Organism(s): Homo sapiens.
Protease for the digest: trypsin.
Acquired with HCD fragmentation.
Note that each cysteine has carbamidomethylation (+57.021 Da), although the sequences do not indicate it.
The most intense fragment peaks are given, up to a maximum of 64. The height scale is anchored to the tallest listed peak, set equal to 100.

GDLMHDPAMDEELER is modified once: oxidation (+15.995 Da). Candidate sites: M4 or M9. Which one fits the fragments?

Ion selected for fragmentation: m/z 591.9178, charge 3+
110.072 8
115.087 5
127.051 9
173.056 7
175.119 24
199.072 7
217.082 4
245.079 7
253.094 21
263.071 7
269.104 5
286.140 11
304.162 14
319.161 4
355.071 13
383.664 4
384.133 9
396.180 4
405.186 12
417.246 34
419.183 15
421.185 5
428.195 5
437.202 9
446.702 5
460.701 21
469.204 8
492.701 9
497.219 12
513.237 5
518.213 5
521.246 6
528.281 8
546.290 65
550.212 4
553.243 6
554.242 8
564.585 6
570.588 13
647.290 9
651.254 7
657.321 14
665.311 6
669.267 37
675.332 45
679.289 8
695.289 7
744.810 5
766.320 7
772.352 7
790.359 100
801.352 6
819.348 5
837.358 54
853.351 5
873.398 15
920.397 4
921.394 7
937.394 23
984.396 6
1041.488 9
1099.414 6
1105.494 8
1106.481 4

b_6 at 669.267, b_8 at 837.358 and y_7 at 937.394 can be matched with the modification on M9, but not with it on M4. The modification is assigned to M9: GDLMHDPAM[Oxidation]DEELER.

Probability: 0.99
Peak identities: 110.07 imm H, 173.06 b_2, 175.12 y_1, 217.08 internal-DE-28, 245.08 internal-DE, 253.09 internal-HD, 263.07 internal-M[Oxidation]D, 286.14 b_3, 304.16 y_2, 383.66 b_7(2+), 384.13 internal-MHD, 417.25 y_3, 419.18 b_8(2+), 421.19 internal-HDPA, 437.20 y_7-64(2+), 469.20 y_7(2+), 492.70 b_9(2+), 497.22 internal-DLMH, 521.25 y_9-64(2+), 528.28 y_4-18, 546.29 y_4, 550.21 b_10(2+), 553.24 y_9(2+), 554.24 b_5, 570.59 precursor-64(3+), 647.29 y_11-64(2+), 651.25 b_6-18, 657.32 y_5-18, 669.27 b_6, 675.33 y_5, 679.29 y_11(2+), 744.81 y_12(2+), 766.32 b_7, 772.35 y_6-18, 790.36 y_6, 801.35 y_13(2+), 819.35 b_8-18, 837.36 b_8, 873.40 y_7-64, 920.40 b_9-64, 937.39 y_7, 984.40 b_9, 1041.49 y_9-64, 1099.41 b_10, 1105.49 y_9